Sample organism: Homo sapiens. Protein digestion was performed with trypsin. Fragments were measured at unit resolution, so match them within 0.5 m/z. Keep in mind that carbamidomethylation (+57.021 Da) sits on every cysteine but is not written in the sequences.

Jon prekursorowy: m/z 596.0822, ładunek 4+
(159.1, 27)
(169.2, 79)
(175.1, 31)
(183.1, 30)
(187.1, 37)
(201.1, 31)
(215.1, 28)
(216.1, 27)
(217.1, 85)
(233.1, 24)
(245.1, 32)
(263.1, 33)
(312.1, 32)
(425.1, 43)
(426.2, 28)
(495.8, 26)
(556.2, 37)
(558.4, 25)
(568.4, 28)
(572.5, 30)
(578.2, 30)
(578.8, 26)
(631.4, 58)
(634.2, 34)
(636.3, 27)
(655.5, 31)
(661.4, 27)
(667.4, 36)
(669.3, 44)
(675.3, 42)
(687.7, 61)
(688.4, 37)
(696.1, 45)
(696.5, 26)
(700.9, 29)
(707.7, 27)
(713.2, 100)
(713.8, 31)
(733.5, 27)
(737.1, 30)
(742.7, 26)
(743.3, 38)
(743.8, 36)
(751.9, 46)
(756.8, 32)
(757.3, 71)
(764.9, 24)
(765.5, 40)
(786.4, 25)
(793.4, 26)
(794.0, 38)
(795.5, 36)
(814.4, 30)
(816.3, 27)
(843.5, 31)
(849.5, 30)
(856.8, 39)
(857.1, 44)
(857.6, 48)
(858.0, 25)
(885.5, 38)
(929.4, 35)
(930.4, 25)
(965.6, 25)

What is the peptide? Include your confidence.
1. LMSSHLPIQIFTKAFFSSKAK [0.99]

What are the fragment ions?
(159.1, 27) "?"
(169.2, 79) "?"
(175.1, 31) "?"
(183.1, 30) "?"
(187.1, 37) "?"
(201.1, 31) "?"
(215.1, 28) "?"
(216.1, 27) "?"
(217.1, 85) "a2"
(233.1, 24) "?"
(245.1, 32) "b2"
(263.1, 33) "?"
(312.1, 32) "?"
(425.1, 43) "?"
(426.2, 28) "?"
(495.8, 26) "?"
(556.2, 37) "b5"
(558.4, 25) "?"
(568.4, 28) "?"
(572.5, 30) "b15+++"
(578.2, 30) "?"
(578.8, 26) "?"
(631.4, 58) "y11++"
(634.2, 34) "b11++"
(636.3, 27) "?"
(655.5, 31) "?"
(661.4, 27) "?"
(667.4, 36) "y6"
(669.3, 44) "b6"
(675.3, 42) "?"
(687.7, 61) "y12++"
(688.4, 37) "?"
(696.1, 45) "?"
(696.5, 26) "?"
(700.9, 29) "?"
(707.7, 27) "?"
(713.2, 100) "y19+++"
(713.8, 31) "?"
(733.5, 27) "?"
(737.1, 30) "?"
(742.7, 26) "?"
(743.3, 38) "?"
(743.8, 36) "?"
(751.9, 46) "y13++"
(756.8, 32) "y20+++"
(757.3, 71) "?"
(764.9, 24) "?"
(765.5, 40) "?"
(786.4, 25) "?"
(793.4, 26) "?"
(794.0, 38) "?"
(795.5, 36) "?"
(814.4, 30) "y7"
(816.3, 27) "?"
(843.5, 31) "?"
(849.5, 30) "?"
(856.8, 39) "?"
(857.1, 44) "y15++"
(857.6, 48) "?"
(858.0, 25) "?"
(885.5, 38) "y8"
(929.4, 35) "?"
(930.4, 25) "?"
(965.6, 25) "?"